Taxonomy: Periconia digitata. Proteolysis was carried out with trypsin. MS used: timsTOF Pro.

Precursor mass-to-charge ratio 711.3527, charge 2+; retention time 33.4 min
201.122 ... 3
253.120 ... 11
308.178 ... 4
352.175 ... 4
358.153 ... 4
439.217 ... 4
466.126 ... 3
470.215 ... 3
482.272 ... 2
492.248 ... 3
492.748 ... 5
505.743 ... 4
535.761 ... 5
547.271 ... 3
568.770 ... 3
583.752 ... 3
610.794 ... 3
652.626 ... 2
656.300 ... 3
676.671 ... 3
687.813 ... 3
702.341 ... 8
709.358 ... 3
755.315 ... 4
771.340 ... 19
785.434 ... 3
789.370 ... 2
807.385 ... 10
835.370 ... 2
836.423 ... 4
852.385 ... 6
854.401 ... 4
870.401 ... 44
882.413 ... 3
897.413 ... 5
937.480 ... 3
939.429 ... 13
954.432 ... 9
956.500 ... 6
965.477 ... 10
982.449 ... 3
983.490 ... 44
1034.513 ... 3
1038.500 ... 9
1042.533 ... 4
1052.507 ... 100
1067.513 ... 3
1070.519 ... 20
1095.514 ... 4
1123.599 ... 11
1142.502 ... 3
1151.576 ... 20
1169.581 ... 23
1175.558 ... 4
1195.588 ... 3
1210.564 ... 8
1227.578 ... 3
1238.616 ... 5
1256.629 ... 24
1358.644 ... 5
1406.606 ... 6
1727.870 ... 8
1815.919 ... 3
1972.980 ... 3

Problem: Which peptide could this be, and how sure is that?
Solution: FVGHTNDVLSVSF
Posterior probability: 99%

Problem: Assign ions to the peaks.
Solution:
mz,ion
201.12,internal LS
253.12,y2
439.22,y4
492.25,b9 2+
535.76,b10 2+
656.30,b6
702.34,precursor-H2O 2+
771.34,b7
852.39,b8-H2O
870.40,b8
965.48,b9-H2O
983.49,b9
1052.51,b10-H2O
1070.52,b10
1151.58,b11-H2O
1169.58,b11
1175.56,y11
1238.62,b12-H2O
1256.63,b12

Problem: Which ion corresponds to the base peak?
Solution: mz=1052.507; ion=b10-H2O; description=the first 10 residues (FVGHTNDVLS), charge 1+ after loss of water

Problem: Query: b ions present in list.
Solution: b6, b7, b8, b9, b10, b11 and b12.

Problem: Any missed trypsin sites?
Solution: None.

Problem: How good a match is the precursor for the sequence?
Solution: m/z calculated: 711.3566. Resulting error: -5.5 ppm.